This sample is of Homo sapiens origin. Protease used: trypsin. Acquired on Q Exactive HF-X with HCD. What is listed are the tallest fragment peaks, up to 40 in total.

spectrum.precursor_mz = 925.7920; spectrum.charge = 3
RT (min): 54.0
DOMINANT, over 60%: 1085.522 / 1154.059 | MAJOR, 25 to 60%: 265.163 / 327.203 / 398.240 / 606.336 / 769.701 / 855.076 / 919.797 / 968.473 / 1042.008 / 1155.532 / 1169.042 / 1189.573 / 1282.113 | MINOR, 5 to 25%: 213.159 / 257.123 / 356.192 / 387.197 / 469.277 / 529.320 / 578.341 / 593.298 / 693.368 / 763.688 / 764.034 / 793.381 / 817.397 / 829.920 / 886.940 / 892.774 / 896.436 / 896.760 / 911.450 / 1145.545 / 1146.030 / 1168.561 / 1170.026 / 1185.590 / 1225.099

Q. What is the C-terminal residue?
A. Arginine, symbol R.

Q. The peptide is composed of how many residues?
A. Peptide length = 25 residues.

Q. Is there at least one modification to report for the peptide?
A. Modifications to report: none.

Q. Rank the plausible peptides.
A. VINAAHSFYNGTTTLPISDEDRTPR [99%]

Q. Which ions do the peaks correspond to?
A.
y19(2+) 1085.522
y20(2+) 1154.059
y18(2+) 1042.008
y4(2+) 265.163
y21(2+) 1189.573
y17(2+) 968.473
y23(3+) 855.076
y23(2+) 1282.113
b3 327.203
b6 606.336
b4 398.240
prec-18(3+) 919.797
y10(2+) 593.298
y6(2+) 387.197
y16(2+) 886.940
y10-17 1168.561
b2 213.159
a6 578.341
b7 693.368
y3-17 356.192
b5 469.277
y20-17(2+) 1145.545
y22(2+) 1225.099
y4 529.320
y15(2+) 829.920
y24(3+) 892.774
internal-NAA 257.123
y10 1185.590